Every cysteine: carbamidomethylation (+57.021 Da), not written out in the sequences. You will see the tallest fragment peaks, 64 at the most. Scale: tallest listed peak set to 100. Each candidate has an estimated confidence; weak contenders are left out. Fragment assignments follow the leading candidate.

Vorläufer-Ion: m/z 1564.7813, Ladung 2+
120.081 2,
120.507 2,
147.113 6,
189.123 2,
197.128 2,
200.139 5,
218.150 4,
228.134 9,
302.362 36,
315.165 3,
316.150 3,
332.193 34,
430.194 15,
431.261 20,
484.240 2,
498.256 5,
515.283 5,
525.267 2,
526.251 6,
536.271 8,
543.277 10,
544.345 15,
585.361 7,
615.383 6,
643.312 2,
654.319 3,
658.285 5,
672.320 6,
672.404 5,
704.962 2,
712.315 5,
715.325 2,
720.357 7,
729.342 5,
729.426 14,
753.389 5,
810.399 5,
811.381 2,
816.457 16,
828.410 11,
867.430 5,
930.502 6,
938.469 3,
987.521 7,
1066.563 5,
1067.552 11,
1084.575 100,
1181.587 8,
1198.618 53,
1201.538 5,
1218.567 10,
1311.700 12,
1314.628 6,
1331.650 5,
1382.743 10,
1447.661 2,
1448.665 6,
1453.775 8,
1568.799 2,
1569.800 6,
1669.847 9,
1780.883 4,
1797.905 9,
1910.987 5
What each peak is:
147.113	y1
218.150	y2
332.193	y3
431.261	y4
544.345	y5
615.383	y6
672.404	y7
729.426	y8
816.457	y9
930.502	y10
987.521	y11
1084.575	y12
1198.618	y13
1311.700	y14
1382.743	y15
1453.775	y16
1568.799	y17
1669.847	y18
1797.905	y19
1910.987	y20
316.150	b3
430.194	b4
543.277	b5
672.320	b6
729.342	b7
828.410	b8
1218.567	b11
1331.650	b12
200.139	y2-H2O
315.165	y3-NH3
1066.563	y12-H2O
1067.552	y12-NH3
1181.587	y13-NH3
1780.883	y19-NH3
525.267	b5-H2O
526.251	b5-NH3
712.315	b7-NH3
810.399	b8-H2O
811.381	b8-NH3
1201.538	b11-NH3
1314.628	b12-NH3
515.283	a5
228.134	internal LN
120.081	immonium F
Best match: SDLNIEGVENFIQTDAAINPGNSGGALVNAK
Confidence: near certain, 99%
Not ruled out: none found
Mods: none; Chemical formula: C133H214N38O49; Theoretical neutral mass: 3127.5422 Da; Intensity explained: 81%; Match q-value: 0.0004; Neutral mass: 3127.548 Da

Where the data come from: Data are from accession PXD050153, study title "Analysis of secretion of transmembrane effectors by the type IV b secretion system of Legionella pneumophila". This sample is of Legionella pneumophila origin. Cleaved with trypsin. Recorded with HCD fragmentation (instrument: Q Exactive).